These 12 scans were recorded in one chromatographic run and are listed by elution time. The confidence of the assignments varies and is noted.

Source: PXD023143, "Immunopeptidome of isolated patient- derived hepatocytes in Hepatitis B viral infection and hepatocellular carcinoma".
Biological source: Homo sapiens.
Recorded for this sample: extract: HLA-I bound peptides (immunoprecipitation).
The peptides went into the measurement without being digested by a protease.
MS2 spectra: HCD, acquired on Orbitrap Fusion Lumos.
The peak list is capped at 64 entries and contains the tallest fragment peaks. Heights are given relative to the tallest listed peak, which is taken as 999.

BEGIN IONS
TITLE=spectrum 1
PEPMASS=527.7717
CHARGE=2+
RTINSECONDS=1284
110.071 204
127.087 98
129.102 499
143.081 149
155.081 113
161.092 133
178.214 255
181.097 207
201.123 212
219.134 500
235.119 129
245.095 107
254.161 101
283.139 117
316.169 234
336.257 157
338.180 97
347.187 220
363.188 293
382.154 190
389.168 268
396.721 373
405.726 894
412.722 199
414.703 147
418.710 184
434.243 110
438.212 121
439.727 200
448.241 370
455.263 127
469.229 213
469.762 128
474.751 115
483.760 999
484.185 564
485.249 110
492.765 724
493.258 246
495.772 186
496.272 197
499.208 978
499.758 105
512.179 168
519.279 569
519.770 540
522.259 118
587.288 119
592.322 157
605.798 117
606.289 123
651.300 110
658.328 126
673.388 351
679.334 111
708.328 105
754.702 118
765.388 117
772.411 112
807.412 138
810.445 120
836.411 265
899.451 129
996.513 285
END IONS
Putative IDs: {"M(+15.99)PHPATGKTV": 0.85}
Theoretical neutral mass: 1053.5277 Da
Share of listed intensity explained: 29%
Cleavages seen: 5 of 9
Residues whose order the peaks leave open: M1-P2, P4-T6, G7-K8
Annotated peaks: 110.071 = imm H; 181.097 = b2-CH4SO; 201.123 = y2-H2O; 219.134 = y2; 245.095 = b2; 382.154 = b3; 396.721 = y8-H2O²⁺; 405.726 = y8²⁺; 418.710 = b8²⁺; 455.263 = int. PATGK; 469.229 = b9²⁺; 495.772 = prec-CH4SO²⁺; 496.272 = prec-CH4SO²⁺+i; 651.300 = b6; 673.388 = y7; 772.411 = b8-CH4SO; 810.445 = y8; 836.411 = b8

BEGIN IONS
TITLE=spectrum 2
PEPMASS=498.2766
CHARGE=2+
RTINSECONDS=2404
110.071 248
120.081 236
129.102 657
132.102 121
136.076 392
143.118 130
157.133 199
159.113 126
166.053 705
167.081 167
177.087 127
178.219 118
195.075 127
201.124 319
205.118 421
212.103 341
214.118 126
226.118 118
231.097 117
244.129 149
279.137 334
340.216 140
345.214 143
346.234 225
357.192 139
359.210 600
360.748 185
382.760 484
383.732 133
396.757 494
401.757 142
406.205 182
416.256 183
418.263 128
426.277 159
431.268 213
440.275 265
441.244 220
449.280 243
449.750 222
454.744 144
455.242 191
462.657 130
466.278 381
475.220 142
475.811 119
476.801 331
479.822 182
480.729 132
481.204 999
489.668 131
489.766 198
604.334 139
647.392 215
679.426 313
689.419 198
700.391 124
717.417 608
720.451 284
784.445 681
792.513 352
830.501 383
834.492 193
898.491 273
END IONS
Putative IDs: {"PNHRVLIM(+15.99)": 0.95}
Theoretical neutral mass: 994.5382 Da
Share of listed intensity explained: 39%
Cleavages seen: 6 of 7
Residues whose order the peaks leave open: R4-V5
Annotated peaks: 110.071 = imm H; 166.053 = y1; 195.075 = b2-NH3; 212.103 = b2; 244.129 = b4-H2O²⁺; 279.137 = y2; 359.210 = b6²⁺; 449.750 = y7²⁺; 466.278 = prec-CH4SO²⁺; 489.766 = prec-NH3²⁺; 604.334 = b5; 647.392 = y5; 689.419 = a6; 700.391 = b6-NH3; 717.417 = b6; 720.451 = y6-CH4SO; 784.445 = y6; 830.501 = b7; 834.492 = y7-CH4SO; 898.491 = y7

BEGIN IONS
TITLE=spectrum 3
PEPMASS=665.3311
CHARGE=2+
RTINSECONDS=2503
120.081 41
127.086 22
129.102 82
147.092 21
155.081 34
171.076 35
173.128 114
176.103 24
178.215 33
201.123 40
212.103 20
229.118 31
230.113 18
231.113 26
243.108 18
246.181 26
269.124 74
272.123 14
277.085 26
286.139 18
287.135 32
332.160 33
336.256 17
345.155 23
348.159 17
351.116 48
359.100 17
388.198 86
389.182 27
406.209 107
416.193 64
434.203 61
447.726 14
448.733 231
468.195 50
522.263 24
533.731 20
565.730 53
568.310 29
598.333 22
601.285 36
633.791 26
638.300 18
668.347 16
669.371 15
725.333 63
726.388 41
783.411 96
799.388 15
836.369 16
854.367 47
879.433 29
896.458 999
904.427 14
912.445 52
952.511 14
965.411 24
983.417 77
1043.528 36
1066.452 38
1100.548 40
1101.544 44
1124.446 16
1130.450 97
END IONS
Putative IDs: not identified

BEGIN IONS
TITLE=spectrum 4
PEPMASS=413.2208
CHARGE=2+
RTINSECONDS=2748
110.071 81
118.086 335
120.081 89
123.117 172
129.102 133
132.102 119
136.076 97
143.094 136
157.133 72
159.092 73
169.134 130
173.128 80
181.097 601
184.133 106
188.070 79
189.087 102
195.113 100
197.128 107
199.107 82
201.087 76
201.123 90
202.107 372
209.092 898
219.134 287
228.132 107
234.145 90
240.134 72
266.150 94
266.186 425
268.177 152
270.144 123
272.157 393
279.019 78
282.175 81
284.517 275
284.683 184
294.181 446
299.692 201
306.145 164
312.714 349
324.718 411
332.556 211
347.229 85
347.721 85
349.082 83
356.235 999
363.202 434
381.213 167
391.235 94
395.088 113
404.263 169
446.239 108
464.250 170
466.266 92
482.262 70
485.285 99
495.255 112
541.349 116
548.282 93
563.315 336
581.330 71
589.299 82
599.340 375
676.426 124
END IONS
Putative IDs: {"EPPPVSTV": 0.75}
Annotated peaks: 118.086 = y1; 199.107 = a2; 201.123 = y2-H2O; 209.092 = b2-H2O; 219.134 = y2; 306.145 = b3-H2O; 581.330 = y6-H2O; 589.299 = b6-H2O; 599.340 = y6

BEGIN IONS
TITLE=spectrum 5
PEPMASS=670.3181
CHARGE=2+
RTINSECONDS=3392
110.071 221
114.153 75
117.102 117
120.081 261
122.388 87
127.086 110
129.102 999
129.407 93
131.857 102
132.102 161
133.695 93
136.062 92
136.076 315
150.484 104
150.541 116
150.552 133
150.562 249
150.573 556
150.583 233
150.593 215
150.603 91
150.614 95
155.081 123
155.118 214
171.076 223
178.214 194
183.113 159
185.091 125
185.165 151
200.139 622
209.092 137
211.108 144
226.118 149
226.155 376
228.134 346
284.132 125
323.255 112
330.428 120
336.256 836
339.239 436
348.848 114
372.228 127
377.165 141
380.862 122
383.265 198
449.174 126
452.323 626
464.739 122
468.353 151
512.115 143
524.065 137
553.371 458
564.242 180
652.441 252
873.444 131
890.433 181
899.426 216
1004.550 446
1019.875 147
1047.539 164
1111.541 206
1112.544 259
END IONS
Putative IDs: no peptide assigned

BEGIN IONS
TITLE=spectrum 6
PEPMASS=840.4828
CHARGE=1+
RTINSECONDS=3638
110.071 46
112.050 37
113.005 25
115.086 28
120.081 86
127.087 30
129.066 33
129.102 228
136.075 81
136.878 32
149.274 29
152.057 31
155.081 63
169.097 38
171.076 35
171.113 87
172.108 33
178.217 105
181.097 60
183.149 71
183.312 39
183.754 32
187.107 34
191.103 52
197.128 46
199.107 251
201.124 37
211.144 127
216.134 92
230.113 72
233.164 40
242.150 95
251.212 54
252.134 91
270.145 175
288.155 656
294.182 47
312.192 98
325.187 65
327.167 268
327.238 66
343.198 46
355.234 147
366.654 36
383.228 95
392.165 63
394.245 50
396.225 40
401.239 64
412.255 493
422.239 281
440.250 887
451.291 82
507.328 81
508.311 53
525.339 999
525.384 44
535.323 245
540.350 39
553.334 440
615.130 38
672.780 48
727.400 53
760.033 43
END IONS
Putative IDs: {"LPTAGLPTA": 0.98}
Theoretical neutral mass: 839.4753 Da
Share of listed intensity explained: 67%
Cleavages seen: 7 of 8
Residues whose order the peaks leave open: T8-A9
Annotated peaks: 183.149 = a2; 191.103 = y2; 211.144 = b2; 230.113 = int. TAG; 242.150 = int. AGL; 270.145 = y3-H2O; 288.155 = y3; 312.192 = b3; 327.167 = int. PTAG; 343.198 = int. TAGL; 355.234 = a4; 383.228 = b4; 401.239 = y4; 412.255 = a5; 422.239 = b5-H2O; 440.250 = b5; 525.339 = a6; 535.323 = b6-H2O; 553.334 = b6; 727.400 = y8

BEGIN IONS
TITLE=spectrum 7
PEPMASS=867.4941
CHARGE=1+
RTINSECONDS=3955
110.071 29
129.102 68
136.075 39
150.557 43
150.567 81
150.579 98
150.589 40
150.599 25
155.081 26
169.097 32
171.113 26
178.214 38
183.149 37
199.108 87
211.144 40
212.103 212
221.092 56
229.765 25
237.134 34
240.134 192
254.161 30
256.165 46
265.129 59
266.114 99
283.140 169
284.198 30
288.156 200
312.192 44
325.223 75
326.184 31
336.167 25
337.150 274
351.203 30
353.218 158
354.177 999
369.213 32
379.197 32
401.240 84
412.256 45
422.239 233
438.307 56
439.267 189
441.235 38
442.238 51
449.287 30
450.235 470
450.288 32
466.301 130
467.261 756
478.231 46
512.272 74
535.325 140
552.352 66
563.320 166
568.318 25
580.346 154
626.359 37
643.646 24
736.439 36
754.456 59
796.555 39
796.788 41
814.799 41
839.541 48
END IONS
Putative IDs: {"NPAALLPTA": 0.95}
Theoretical neutral mass: 866.4862 Da
Share of listed intensity explained: 69%
Cleavages seen: 5 of 8
Residues whose order the peaks leave open: N1-P2, P7-A9
Annotated peaks: 169.097 = int. PA; 171.113 = int. PT-CO; 183.149 = int. LP-CO; 199.108 = int. PT; 211.144 = int. LP; 212.103 = b2; 240.134 = int. PAA; 256.165 = int. AAL; 283.140 = b3; 288.156 = y3; 312.192 = int. LPT; 326.184 = a4; 336.167 = b4-H2O; 337.150 = b4-NH3; 353.218 = int. PAAL; 354.177 = b4; 401.240 = y4; 439.267 = a5; 450.235 = b5-NH3; 466.301 = int. PAALL; 467.261 = b5; 552.352 = a6; 563.320 = b6-NH3; 580.346 = b6

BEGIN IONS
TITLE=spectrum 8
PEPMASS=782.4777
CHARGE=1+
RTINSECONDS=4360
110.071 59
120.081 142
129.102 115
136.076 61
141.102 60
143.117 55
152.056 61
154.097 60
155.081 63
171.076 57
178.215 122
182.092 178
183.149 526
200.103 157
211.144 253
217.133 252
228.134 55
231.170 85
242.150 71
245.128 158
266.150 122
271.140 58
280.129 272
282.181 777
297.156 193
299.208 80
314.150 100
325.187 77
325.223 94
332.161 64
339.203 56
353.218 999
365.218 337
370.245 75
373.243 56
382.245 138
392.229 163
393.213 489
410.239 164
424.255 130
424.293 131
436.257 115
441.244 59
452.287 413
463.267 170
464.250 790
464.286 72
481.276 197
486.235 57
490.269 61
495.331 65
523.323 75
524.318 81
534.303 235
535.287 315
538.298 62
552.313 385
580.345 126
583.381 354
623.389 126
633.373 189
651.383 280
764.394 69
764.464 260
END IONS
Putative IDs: {"QAPIAAVL": 0.95}
Theoretical neutral mass: 781.4698 Da
Share of listed intensity explained: 60%
Cleavages seen: 6 of 7
Residues whose order the peaks leave open: Q1-A2
Annotated peaks: 200.103 = b2; 231.170 = y2; 242.150 = int. AAV; 282.181 = int. API; 297.156 = b3; 353.218 = int. APIA; 373.243 = y4; 382.245 = a4; 392.229 = b4-H2O; 393.213 = b4-NH3; 410.239 = b4; 452.287 = int. PIAAV; 463.267 = b5-H2O; 464.250 = b5-NH3; 481.276 = b5; 524.318 = a6; 534.303 = b6-H2O; 535.287 = b6-NH3; 552.313 = b6; 583.381 = y6; 623.389 = a7; 633.373 = b7-H2O; 651.383 = b7; 764.464 = prec-H2O

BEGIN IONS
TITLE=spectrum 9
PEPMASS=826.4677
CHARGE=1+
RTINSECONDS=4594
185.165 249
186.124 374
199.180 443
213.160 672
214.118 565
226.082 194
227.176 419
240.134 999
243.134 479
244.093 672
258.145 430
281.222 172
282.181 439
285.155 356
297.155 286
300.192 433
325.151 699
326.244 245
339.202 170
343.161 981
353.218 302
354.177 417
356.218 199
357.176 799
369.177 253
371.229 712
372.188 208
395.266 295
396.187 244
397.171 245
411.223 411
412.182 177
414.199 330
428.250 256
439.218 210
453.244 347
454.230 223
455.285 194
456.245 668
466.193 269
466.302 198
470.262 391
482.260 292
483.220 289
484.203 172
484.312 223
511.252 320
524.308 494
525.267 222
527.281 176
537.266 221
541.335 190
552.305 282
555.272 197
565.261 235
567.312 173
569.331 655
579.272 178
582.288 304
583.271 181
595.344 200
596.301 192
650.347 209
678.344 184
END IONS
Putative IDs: {"PSSALLPAA": 0.85}
Theoretical neutral mass: 825.4596 Da
Share of listed intensity explained: 28%
Cleavages seen: 3 of 8
Residues whose order the peaks leave open: P1-A4, P7-A9
Annotated peaks: 240.134 = y3-H2O; 258.145 = y3; 325.151 = b4-H2O; 343.161 = b4; 353.218 = y4-H2O; 371.229 = y4; 428.250 = a5; 456.245 = b5; 484.312 = y5; 541.335 = a6; 569.331 = b6

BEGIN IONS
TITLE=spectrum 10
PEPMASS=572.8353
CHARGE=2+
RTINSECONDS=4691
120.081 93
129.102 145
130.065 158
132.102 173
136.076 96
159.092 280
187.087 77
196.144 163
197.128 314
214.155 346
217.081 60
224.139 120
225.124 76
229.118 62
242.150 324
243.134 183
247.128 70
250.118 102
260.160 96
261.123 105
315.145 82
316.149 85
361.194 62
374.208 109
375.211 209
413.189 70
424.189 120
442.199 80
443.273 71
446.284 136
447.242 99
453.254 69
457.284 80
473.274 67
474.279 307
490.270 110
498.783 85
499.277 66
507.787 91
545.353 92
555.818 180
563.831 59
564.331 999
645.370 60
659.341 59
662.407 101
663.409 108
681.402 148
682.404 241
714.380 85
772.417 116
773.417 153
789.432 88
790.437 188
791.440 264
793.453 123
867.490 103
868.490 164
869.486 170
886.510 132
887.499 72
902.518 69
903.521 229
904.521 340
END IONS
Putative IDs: no peptide assigned

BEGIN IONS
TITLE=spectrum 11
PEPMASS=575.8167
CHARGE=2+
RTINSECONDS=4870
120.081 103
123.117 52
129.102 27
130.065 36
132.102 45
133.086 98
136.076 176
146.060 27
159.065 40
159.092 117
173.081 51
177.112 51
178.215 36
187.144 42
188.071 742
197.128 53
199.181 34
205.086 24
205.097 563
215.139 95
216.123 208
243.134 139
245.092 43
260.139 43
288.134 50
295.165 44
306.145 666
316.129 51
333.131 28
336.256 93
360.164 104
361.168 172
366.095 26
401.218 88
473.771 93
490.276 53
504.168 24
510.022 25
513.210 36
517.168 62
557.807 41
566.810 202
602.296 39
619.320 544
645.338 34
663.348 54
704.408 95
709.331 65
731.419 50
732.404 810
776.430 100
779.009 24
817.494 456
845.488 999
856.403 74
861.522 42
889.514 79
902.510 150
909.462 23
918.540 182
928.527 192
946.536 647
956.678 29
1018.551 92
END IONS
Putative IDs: {"RYAVEILTW": 0.90}
Theoretical neutral mass: 1149.6182 Da
Share of listed intensity explained: 66%
Cleavages seen: 5 of 8
Residues whose order the peaks leave open: R1-V4
Annotated peaks: 136.076 = imm Y; 159.092 = imm W; 187.144 = int. LT-CO; 197.128 = int. LT-H2O; 205.097 = y1; 215.139 = int. LT; 243.134 = int. EI; 288.134 = y2-H2O; 306.145 = y2; 401.218 = y3-H2O; 473.771 = b8²⁺; 490.276 = b4; 566.810 = prec-H2O²⁺; 602.296 = b5-NH3; 619.320 = b5; 704.408 = a6; 732.404 = b6; 817.494 = a7; 845.488 = b7; 918.540 = a8; 928.527 = b8-H2O; 946.536 = b8
Probable second peptide in the scan: RYLETILEI, charge 2, m/z 575.33; its peaks: 132.102 = y1; 663.348 = b5; 776.430 = b6; 889.514 = b7; 1018.551 = b8

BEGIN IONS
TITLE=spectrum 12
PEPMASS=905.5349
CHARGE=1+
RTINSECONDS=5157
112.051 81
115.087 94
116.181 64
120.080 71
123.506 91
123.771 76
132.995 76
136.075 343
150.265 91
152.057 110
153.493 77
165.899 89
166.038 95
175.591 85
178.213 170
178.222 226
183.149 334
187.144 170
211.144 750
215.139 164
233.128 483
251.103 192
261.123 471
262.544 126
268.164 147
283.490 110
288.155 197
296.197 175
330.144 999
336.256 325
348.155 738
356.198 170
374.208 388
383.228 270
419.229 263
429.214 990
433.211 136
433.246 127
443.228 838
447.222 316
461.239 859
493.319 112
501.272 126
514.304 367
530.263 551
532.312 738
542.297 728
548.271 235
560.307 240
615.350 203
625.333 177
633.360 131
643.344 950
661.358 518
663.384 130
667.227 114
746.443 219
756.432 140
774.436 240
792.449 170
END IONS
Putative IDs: {"LPYSVTLI": 0.95}
Theoretical neutral mass: 904.5270 Da
Share of listed intensity explained: 58%
Cleavages seen: 7 of 7
Residues whose order the peaks leave open: none
Annotated peaks: 136.075 = imm Y; 183.149 = a2; 211.144 = b2; 288.155 = int. SVT; 330.144 = int. PYS-H2O; 348.155 = int. PYS; 374.208 = b3; 433.246 = a4; 443.228 = b4-H2O; 447.222 = int. PYSV; 461.239 = b4; 532.312 = a5; 542.297 = b5-H2O; 548.271 = int. PYSVT; 560.307 = b5; 633.360 = a6; 643.344 = b6-H2O; 661.358 = b6; 746.443 = a7; 756.432 = b7-H2O; 774.436 = b7; 792.449 = y7